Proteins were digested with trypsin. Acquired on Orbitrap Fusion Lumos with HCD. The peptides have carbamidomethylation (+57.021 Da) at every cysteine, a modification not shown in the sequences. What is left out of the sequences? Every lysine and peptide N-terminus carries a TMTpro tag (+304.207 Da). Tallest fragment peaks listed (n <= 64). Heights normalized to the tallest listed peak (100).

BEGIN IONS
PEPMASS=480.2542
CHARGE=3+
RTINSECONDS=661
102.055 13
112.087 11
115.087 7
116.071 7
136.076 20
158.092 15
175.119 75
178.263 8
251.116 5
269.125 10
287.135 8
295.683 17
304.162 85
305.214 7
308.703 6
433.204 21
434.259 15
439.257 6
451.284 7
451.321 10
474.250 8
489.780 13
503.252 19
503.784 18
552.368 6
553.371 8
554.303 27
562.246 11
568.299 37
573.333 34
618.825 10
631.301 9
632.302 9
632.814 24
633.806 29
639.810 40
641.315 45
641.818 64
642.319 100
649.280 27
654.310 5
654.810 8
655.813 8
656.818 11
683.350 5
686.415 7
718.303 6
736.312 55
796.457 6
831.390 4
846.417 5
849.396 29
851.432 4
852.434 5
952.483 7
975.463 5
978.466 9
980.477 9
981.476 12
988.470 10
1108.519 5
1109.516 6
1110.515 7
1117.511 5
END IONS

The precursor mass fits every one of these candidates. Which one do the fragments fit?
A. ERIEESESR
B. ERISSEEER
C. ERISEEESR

Answer B: ERISSEEER. Ion matches (b and y): 7 for A, 13 for B and 8 for C.

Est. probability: 99%
Fragment matches: imm. E 102.055; imm. R-17 112.087; y1-17 158.092; y1 175.119; y2-17 287.135; b2^2+ 295.683; y2 304.162; whole tag 305.214; y3 433.204; b1 434.259; b5^2+ 439.257; precursor-18^3+ 474.250; y8^2+ 503.252; b6^2+ 503.784; y4 562.246; b7^2+ 568.299; b2-17 573.333; y5 649.280; b3-17 686.415; y6-18 718.303; y6 736.312; y7-18 831.390; y7 849.396; y8-17 988.470